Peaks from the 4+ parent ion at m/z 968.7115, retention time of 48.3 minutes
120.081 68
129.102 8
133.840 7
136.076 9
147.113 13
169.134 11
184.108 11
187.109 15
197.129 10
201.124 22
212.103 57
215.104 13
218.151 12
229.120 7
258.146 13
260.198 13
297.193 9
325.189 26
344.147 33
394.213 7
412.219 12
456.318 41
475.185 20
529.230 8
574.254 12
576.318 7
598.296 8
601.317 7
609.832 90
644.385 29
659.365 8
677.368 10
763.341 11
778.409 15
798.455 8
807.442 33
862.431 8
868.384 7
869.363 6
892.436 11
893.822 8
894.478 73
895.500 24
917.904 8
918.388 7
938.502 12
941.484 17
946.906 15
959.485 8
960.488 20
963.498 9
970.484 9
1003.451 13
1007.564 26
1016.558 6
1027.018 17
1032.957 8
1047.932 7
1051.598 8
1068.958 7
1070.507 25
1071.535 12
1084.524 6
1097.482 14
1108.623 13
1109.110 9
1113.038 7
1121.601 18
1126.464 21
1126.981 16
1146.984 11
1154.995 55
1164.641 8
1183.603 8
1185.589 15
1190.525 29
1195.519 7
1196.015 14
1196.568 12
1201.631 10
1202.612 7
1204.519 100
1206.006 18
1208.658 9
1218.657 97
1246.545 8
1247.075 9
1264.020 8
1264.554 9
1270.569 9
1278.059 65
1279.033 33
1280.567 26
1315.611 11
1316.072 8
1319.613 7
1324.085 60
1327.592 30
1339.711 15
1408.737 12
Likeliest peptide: DVEMVNNSEADWHHIDIMDGVFVPNISYGMPVLK (prob. 99%)
PTMs: none | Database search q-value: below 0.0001 | Measured neutral mass: 3870.817 Da | Residues whose order the peaks leave open: D1-V2, N6-D16, G29-M30, P31-V32
Peak labels:
120.081,F immonium
129.102,y1-H2O
136.076,Y immonium
147.113,y1
169.134,int VP-CO
184.108,int PN-CO
187.109,a2
197.129,int VP
201.124,int IS
212.103,int PN
215.104,b2
229.120,int VE
260.198,y2
325.189,int PNI
344.147,b3
412.219,int PNIS
456.318,y4
475.185,b4
574.254,b5
601.317,y11-NH3^2
609.832,y11^2
644.385,y6
659.365,y12^2
807.442,y7
894.478,y8
946.906,b16^2
1003.451,b17^2
1007.564,y9
1068.958,b18^2
1121.601,y10
1126.464,b19^2
1154.995,b20^2
1195.519,b21-H2O^2
1196.015,b21-NH3^2
1201.631,y11-NH3
1204.519,b21^2
1218.657,y11
1278.059,b22^2
1327.592,b23^2

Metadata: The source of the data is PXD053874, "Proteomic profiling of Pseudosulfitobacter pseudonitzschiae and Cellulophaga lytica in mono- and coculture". Organisms in this study: Cellulophaga lytica and Pseudosulfitobacter pseudonitzschiae. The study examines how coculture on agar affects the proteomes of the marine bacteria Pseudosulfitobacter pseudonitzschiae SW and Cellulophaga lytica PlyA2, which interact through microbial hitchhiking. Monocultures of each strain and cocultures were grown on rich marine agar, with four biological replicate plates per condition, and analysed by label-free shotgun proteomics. Conditions of this sample: material: cells from agar colonies; medium: RMAR agar (1.2% agar). Proteins were proteolysed with trypsin. The spectra come from Orbitrap Exploris 480, and fragmentation was by HCD.